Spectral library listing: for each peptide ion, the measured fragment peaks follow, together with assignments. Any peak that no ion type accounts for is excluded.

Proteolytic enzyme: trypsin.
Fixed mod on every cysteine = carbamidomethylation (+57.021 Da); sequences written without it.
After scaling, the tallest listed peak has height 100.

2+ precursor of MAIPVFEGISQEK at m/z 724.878
101.071: 10 Q immonium
102.055: 6 E immonium
104.053: 26 M immonium
120.081: 48 F immonium
129.102: 13 y1-H2O
147.113: 11 y1
169.133: 67 int. PV-CO
175.090: 42 a2
183.150: 12 int. IP-CO
197.128: 35 int. PV
203.085: 100 b2
211.144: 24 int. IP
316.168: 12 b3
473.233: 10 y4-H2O
491.246: 26 y4
661.352: 26 y6
937.466: 58 y8
1133.585: 65 y10
1134.569: 45 y10 13C
ID confidence: near certain

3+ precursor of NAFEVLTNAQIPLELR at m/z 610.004
158.092: 19 a2
159.092: 1 a2 13C
169.060: 2 b2-NH3
175.119: 11 y1
183.149: 3 int. IP-CO
186.087: 16 b2
200.104: 2 int. AQ
201.125: 2 int. EV-CO
211.144: 2 int. IP
229.119: 2 int. EV
277.119: 4 int. FE
287.135: 2 int. TNA
288.203: 19 y2
333.155: 4 b3
340.188: 4 int. PLE
376.186: 4 int. FEV
400.218: 3 y3-NH3
417.246: 6 y3
453.269: 2 int. IPLE
462.198: 9 b4
530.330: 10 y4
561.267: 8 b5
627.381: 100 y5
674.352: 3 b6
740.464: 22 y6
868.520: 11 y7
ID confidence: near certain

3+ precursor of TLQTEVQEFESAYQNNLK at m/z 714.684
187.144: 97 a2
212.104: 15 int. QT-H2O
215.139: 30 b2
228.135: 17 int. VQ
230.114: 15 int. QT
231.097: 13 int. TE
249.122: 17 int. EF-CO
258.108: 20 int. QE
277.118: 30 int. EF
292.129: 13 int. YQ
343.199: 17 b3
357.176: 12 int. EVQ
374.239: 13 y3
458.226: 11 int. QTEV
471.253: 18 y4-NH3
488.282: 46 y4
555.279: 20 b5-H2O
573.290: 25 b5
599.320: 28 y5-NH3
616.343: 37 y5
654.346: 16 b6-H2O
672.356: 22 b6
779.404: 100 y6
800.413: 13 b7
850.439: 35 y7
911.449: 13 b8-H2O
912.441: 12 b8-H2O 13C
929.460: 33 b8
937.473: 77 y8
1048.505: 12 y9-H2O
1049.499: 13 y9-NH3
1066.515: 36 y9
1213.577: 17 y10
ID confidence: near certain

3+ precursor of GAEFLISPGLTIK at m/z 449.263
101.071: 90 a2
102.055: 15 E immonium
120.081: 86 F immonium
129.066: 100 b2
129.102: 25 y1-H2O
130.086: 19 y1-NH3
147.113: 53 y1
155.081: 20 int. PG
201.124: 17 int. IS
249.123: 20 int. EF-CO
258.108: 63 b3
268.166: 18 int. PGL
277.117: 21 int. EF
369.211: 16 int. PGLT
405.174: 17 b4
490.271: 17 a5
518.262: 25 b5
531.351: 25 y5
628.402: 82 y6
715.431: 52 y7
ID confidence: near certain

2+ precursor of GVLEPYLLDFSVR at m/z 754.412
120.081: 3 F immonium
129.102: 26 a2
136.076: 13 Y immonium
157.097: 24 b2
175.119: 9 y1
215.139: 9 int. LE-CO
233.128: 17 int. PY-CO
243.134: 28 int. LE
252.170: 3 b3-H2O
261.123: 15 int. PY
270.181: 36 b3
274.187: 3 y2
361.220: 4 y3
371.231: 5 a4
374.207: 9 int. PYL
399.224: 5 b4
508.287: 26 y4
602.316: 3 int. PYLLD
623.314: 15 y5
736.398: 20 y6
849.482: 18 y7
1012.544: 12 y8
1109.598: 100 y9
1220.620: 3 y10-H2O
1238.642: 11 y10
1351.718: 4 y11
ID confidence: near certain

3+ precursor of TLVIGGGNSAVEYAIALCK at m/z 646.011
136.076: 57 Y immonium
143.118: 6 int. IG-CO
147.113: 21 y1
157.133: 8 int. AI-CO
171.113: 4 int. IG
185.129: 7 int. AI
187.144: 93 a2
201.123: 8 int. VE-CO
207.112: 4 int. YA-CO
215.139: 100 b2
229.119: 7 int. VE
235.108: 5 int. YA
256.166: 4 int. AIA
274.121: 4 int. LC
307.144: 51 y2
314.207: 37 b3
399.294: 4 a4
420.228: 30 y3
427.293: 6 b4
491.264: 43 y4
604.346: 36 y5
675.387: 30 y6
799.437: 5 b9
838.445: 28 y7
870.456: 5 b10
967.486: 29 y8
1066.556: 24 y9
1098.587: 6 b12
ID confidence: near certain